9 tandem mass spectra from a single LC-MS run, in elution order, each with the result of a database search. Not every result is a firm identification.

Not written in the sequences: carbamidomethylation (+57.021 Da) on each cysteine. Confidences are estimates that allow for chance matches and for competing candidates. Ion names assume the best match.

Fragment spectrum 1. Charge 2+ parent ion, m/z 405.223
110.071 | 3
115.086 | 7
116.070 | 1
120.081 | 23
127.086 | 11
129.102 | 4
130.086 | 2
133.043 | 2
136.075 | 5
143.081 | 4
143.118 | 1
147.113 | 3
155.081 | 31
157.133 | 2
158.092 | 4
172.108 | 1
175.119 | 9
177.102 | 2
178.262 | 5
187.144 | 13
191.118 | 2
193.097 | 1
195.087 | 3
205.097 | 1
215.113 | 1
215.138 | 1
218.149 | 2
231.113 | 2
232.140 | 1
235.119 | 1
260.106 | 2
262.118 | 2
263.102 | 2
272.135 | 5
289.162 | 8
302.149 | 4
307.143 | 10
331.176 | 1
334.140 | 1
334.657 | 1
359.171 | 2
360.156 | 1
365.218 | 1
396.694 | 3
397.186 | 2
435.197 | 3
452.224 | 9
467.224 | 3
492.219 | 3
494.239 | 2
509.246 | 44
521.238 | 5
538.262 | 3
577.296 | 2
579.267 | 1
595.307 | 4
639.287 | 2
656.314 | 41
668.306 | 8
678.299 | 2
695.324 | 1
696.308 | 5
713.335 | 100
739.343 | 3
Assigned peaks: 120.081 imm(F); 129.102 y1-H2O; 130.086 y1-NH3; 147.113 y1; 187.144 a2; 215.138 b2; 218.149 y2; 365.218 y3; 577.296 y5-H2O; 595.307 y5
Proposed peptides:
1) TIETFAK [0.90]

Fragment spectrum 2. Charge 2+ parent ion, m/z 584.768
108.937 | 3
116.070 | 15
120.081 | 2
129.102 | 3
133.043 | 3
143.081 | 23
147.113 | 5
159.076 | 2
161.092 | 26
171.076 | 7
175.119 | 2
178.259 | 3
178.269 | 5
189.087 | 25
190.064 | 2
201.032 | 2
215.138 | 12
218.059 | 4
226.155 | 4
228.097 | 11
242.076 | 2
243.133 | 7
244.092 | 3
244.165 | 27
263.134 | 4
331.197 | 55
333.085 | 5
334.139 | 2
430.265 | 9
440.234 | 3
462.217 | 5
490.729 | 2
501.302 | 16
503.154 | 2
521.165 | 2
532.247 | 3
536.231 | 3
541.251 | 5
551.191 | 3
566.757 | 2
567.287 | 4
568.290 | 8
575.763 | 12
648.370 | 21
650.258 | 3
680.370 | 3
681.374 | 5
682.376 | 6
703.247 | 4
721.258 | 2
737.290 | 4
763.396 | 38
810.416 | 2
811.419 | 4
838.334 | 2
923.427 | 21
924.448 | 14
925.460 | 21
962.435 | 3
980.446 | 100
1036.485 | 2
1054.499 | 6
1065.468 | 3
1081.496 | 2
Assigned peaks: 120.081 imm(F); 129.102 y1-H2O; 133.043 imm(C(cam)); 147.113 y1; 159.076 internal-TG; 161.092 a2; 171.076 b2-H2O; 189.087 b2; 190.064 internal-GC-CO; 218.059 internal-GC; 226.155 y2-H2O; 228.097 b3-H2O; 244.165 y2; 331.197 y3; 333.085 internal-GCD; 334.139 internal-DFA; 430.265 y4; 462.217 y8^2; 490.729 y9^2; 501.302 y5; 503.154 b5-H2O; 521.165 b5; 532.247 y10-H2O^2; 541.251 y10^2; 575.763 parent-H2O^2; 648.370 y6; 721.258 b7-H2O; 763.396 y7; 838.334 b8; 923.427 y8; 962.435 y9-H2O; 980.446 y9; 1081.496 y10
Proposed peptides:
1) STGCDFAVSPK [0.99]

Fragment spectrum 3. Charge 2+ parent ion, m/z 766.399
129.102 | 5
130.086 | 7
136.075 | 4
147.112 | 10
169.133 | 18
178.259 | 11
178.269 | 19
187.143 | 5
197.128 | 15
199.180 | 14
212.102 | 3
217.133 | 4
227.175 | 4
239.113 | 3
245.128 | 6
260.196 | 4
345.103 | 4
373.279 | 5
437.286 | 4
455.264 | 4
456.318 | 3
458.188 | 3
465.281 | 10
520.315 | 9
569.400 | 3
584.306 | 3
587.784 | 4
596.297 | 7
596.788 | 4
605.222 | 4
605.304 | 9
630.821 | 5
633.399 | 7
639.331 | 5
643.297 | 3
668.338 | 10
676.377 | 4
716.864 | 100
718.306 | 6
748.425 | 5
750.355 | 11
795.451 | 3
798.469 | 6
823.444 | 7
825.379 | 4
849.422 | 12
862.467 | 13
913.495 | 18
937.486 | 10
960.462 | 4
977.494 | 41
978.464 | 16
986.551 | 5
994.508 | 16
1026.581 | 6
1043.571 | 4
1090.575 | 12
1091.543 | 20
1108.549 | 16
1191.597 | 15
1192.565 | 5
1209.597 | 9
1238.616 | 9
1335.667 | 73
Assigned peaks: 169.133 a2; 197.128 b2; 217.133 internal-PF-CO; 245.128 internal-PF; 455.264 internal-PPFL; 584.306 internal-PPFLE; 668.338 y11^2; 716.864 y12^2; 750.355 y6; 849.422 y7; 960.462 y8-H2O; 978.464 y8; 1091.543 y9; 1238.616 y10; 1335.667 y11
Proposed peptides:
1) VPPFLEVTQQSMR [0.99]
Further peaks fit a co-eluting peptide: IITHPNFNGNTLDNDIM[Oxidation]LIK, charge 3, m/z 767.06; its peaks: 147.112 y1; 227.175 b2; 260.196 y2; 373.279 y3; 465.281 b4; 520.315 y4; 633.399 y5; 676.377 b6; 748.425 y6; 823.444 b7; 862.467 y7; 937.486 b8; 977.494 y8; 994.508 b9; 1090.575 y9; 1108.549 b10; 1209.597 b11

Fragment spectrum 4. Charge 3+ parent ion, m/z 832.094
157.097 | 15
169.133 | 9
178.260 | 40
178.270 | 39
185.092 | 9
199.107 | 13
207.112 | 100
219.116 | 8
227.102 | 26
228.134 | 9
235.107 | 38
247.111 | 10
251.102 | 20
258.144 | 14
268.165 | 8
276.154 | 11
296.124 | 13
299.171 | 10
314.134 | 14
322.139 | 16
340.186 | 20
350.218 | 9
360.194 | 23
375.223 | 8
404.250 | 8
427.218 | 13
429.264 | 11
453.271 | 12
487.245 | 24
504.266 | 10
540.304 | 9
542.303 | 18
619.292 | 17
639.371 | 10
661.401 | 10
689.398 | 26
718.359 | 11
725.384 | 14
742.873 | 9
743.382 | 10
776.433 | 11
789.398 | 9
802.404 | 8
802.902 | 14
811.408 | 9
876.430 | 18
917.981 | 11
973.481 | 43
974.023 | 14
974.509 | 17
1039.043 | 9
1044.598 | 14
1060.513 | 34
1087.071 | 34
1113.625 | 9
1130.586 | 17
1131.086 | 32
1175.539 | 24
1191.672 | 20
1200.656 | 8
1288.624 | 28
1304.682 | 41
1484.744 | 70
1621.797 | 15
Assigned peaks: 157.097 internal-SP-CO; 185.092 internal-SP; 199.107 internal-PE-CO; 207.112 a2; 227.102 internal-PE; 235.107 b2; 251.102 internal-YS; 258.144 y2-H2O; 276.154 y2; 296.124 internal-SPE-H2O; 314.134 internal-SPE; 322.139 b3; 340.186 internal-PEL; 350.218 internal-IVH; 375.223 y3; 427.218 internal-SPEL; 453.271 internal-PELI; 487.245 y9^2; 504.266 y4; 619.292 y5; 689.398 internal-PELIVH; 718.359 y6; 742.873 y14^2; 743.382 y14^2+i; 789.398 y7; 802.404 y15-H2O^2; 802.902 y15-H2O^2+i; 811.408 y15^2; 876.430 y8; 973.481 y9; 974.023 y18^2; 1060.513 y10; 1087.071 y20^2; 1130.586 y21^2; 1131.086 y21^2+i; 1175.539 y11; 1288.624 y12; 1484.744 y14; 1621.797 y15
Proposed peptides:
1) AYSPELIVHPVLDSPSAVDEVEK [0.99]

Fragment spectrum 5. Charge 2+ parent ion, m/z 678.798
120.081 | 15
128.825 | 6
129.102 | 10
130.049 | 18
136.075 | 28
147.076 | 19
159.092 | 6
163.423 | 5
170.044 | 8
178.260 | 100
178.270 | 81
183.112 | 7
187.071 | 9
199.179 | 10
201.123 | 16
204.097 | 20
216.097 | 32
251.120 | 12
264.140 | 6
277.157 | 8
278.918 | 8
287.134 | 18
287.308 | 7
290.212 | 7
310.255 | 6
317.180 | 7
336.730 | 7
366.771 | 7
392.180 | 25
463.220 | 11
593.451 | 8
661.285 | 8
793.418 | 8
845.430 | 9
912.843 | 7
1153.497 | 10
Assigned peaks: 120.081 imm(F); 130.049 y1-NH3; 147.076 y1; 187.071 y2-NH3; 204.097 y2; 251.120 a2; 317.180 y3; 1153.497 b11
Proposed peptides:
1) MFGSSMDLGNLGQ [0.90]

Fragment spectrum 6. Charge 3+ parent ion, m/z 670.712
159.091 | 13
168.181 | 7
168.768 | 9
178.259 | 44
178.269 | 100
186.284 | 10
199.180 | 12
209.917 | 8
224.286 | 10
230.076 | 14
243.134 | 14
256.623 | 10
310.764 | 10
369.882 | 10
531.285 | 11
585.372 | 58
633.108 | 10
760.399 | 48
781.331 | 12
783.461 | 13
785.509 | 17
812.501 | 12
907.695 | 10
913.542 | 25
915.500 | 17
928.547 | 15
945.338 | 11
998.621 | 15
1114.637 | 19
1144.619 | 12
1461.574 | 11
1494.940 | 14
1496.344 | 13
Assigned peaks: 243.134 b2; 585.372 y5; 783.461 b7; 812.501 y7; 913.542 y8
Proposed peptides:
1) LEVLTNLANETNIPTVLR [0.90]

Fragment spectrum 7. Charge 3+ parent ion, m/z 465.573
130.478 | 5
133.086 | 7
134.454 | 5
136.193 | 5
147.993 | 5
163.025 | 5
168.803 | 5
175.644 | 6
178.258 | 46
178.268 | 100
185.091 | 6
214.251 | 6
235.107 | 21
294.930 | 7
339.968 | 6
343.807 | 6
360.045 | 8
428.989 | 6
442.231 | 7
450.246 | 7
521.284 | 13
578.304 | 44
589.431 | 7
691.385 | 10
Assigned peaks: 235.107 a2; 450.246 y3; 521.284 y4; 578.304 y5; 691.385 y6
Proposed peptides:
1) DFSPSGILGAFQR [0.90]

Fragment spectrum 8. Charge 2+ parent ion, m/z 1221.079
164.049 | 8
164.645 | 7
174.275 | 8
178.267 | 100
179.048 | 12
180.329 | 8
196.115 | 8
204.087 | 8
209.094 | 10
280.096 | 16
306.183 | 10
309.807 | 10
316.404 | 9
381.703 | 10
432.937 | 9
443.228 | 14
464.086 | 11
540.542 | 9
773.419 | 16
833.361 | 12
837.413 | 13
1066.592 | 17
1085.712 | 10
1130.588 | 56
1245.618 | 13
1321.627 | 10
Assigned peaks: 773.419 y7-CH4SO; 833.361 b7; 837.413 y7; 1066.592 y10-CH4SO; 1130.588 y10; 1245.618 y11
Proposed peptides:
1) SQEDPYLSIYDPPVPDFAIM[Oxidation]K [0.60]
2) something else [0.40]

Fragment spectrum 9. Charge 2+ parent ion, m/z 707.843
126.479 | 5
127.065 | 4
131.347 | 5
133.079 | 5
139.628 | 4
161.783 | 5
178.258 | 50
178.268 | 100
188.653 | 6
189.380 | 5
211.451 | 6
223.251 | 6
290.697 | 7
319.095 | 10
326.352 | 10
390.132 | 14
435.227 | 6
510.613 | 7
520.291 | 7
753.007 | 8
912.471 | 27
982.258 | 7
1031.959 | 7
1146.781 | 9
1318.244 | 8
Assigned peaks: 319.095 b2; 390.132 b3; 912.471 y6
Proposed peptides:
1) [Acetyl]-M[Oxidation]EAIWLYQFR [0.90]

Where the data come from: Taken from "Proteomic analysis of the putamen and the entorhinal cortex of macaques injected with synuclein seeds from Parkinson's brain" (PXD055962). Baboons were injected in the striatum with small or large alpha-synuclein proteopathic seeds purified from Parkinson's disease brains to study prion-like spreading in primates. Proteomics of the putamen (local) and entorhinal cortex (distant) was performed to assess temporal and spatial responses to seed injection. Recorded for this sample: organism: Papio (baboon). Digest: trypsin. Mass spectrometer Orbitrap Fusion Lumos, fragmentation HCD.